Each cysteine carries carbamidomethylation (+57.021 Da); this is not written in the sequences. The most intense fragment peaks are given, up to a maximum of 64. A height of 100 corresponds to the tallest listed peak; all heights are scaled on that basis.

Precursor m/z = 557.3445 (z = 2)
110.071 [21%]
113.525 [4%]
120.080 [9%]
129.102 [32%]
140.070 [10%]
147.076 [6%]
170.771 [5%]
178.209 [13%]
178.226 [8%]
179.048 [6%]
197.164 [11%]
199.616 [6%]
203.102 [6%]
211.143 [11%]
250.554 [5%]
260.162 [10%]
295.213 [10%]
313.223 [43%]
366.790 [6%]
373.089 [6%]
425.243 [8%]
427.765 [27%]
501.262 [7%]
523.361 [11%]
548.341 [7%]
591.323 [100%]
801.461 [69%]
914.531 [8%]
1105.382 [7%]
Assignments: 110.071 [imm H] | 147.076 [y1] | 211.143 [int LP] | 260.162 [y2] | 295.213 [b3-H2O] | 313.223 [b3] | 427.765 [b8^2] | 523.361 [b5] | 548.341 [p-H2O^2] | 591.323 [y5] | 801.461 [y7]
Top hit: KALPLPPHLQ 0.99
Mods: none; Precursor mass error: +3.4 ppm; Intensity explained: 67%; Bond coverage: 4 of 9; Termini: one end was not made by the enzyme; Order not shown by the fragments: K1-L3, P4-L5, P6-H8

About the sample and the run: Experimental condition: run type: standard; material: synthetic tryptic peptide pool. For these measurements the instrument was Orbitrap Fusion ETD and fragmentation was done by HCD. No biological sample was used; the peptides were synthesised.